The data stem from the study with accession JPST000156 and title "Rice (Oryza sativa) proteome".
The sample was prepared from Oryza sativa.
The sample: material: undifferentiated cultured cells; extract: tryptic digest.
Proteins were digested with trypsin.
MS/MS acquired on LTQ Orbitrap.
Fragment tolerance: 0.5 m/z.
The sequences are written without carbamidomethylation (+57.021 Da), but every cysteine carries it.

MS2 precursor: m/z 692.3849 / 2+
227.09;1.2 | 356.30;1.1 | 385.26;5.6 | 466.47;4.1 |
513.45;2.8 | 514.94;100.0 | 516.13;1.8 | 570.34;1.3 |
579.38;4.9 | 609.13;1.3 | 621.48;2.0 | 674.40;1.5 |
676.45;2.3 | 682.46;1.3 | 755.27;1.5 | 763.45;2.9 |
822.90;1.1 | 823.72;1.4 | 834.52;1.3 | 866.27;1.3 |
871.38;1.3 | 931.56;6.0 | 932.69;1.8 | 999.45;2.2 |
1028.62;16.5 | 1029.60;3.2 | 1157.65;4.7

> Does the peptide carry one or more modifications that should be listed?
No, there is none to report.

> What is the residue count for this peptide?
12 residues long.

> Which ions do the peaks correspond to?
385.26 [y3] | 513.45 [y4] | 676.45 [y5] | 763.45 [y6] | 931.56 [y8] | 466.47 [y8(2+)] | 1028.62 [y9] | 514.94 [y9(2+)] | 1157.65 [y10] | 579.38 [y10(2+)] | 356.30 [b3] | 621.48 [b6] | 999.45 [b9] | 932.69 [y8 13C] | 1029.60 [y9 13C]

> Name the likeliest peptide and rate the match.
ILEPPASYQPIR (firm, 99%)